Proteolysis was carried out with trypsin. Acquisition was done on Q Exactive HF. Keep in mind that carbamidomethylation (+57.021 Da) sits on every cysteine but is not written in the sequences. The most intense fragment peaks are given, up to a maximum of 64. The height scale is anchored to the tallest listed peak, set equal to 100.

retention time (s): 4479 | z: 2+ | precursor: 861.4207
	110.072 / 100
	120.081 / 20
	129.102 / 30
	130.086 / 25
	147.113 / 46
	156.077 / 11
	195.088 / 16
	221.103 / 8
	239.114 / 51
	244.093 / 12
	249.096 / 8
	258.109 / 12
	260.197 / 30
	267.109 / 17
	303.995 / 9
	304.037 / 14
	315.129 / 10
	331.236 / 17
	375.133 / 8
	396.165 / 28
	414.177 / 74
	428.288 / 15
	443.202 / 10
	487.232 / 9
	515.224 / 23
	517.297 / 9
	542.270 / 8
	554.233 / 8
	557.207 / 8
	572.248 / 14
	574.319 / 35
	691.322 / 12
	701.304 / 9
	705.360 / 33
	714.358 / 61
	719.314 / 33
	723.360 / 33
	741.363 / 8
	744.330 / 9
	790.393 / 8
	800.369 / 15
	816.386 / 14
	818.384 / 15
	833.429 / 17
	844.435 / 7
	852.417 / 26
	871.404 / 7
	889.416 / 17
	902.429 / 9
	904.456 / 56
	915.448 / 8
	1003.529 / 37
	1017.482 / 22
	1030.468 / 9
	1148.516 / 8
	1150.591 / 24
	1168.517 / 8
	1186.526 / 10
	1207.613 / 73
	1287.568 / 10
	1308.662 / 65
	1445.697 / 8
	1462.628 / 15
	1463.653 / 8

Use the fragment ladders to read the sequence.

The 2+ precursor ion, m/z 861.4207, has neutral mass 1720.827 Da.

y ladder, starting at 19.018 for water plus a proton, read from the C-terminus:
y1 147.113: +128.095 = K
y2 260.197: +113.084 = L/I
y3 331.236: +71.039 = A
y ion 517.297: +186.061 = possibly W, or A + D, or E + G (order not shown)
y ion 574.319: +57.022 = G
y ion 705.360: +131.041 = M
y ion 904.456: +199.096 = possibly A + Q (order not shown)
y ion 1003.529: +99.073 = V
y ion 1150.591: +147.062 = F
y ion 1207.613: +57.022 = G
y ion 1308.662: +101.049 = T
Delta (MH+ - last y): 413.17 = residues not identified by this step

With a proton (1.007) as the starting point, the b ladder from the N-terminus reads:
b ion 414.177: +413.170 = residues not identified by this step
b ion 515.224: +101.047 = T
b ion 572.248: +57.024 = G
b ion 719.314: +147.066 = F
b ion 818.384: +99.070 = V
b ion 889.416: +71.032 = A
b ion 1017.482: +128.066 = Q
b ion 1148.516: +131.034 = M
b ion 1462.628: +314.112 = residues not identified by this step
Beyond the last b ion, up to the whole peptide (MH+, less water): 241.20 = possibly K + L/I (order not shown)

From these steps alone: [gap 413.170]TGFVAQMG[gap 186.061]ALK. Any L could be I.

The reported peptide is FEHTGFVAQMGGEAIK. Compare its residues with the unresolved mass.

413.170 = FEH (calculated 413.170)
186.061 = GE (calculated 186.064)
Calculated mass 1720.824 Da; observed 1720.827 Da.

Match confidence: secure, 99%
Assigned peaks: {"110.072": "immonium H", "120.081": "immonium F", "129.102": "y1-H2O", "130.086": "y1-NH3", "147.113": "y1", "221.103": "internal HT-H2O", "239.114": "internal HT", "244.093": "internal GGE", "249.096": "internal EH-H2O", "258.109": "internal GEA", "260.197": "y2", "267.109": "internal EH", "315.129": "internal GGEA", "331.236": "y3", "375.133": "internal MGGE", "396.165": "b3-H2O", "414.177": "b3", "443.202": "internal HTGF", "487.232": "a4", "515.224": "b4", "517.297": "y5", "554.233": "b5-H2O", "572.248": "b5", "574.319": "y6", "691.322": "a6", "701.304": "b6-H2O", "705.360": "y7", "714.358": "y14-H2O++", "719.314": "b6", "723.360": "y14++", "790.393": "a7", "800.369": "b7-H2O", "816.386": "y8-NH3", "818.384": "b7", "852.417": "parent-H2O++", "871.404": "b8-H2O", "889.416": "b8", "904.456": "y9", "1003.529": "y10", "1017.482": "b9", "1148.516": "b10", "1150.591": "y11", "1207.613": "y12", "1308.662": "y13", "1462.628": "b14"}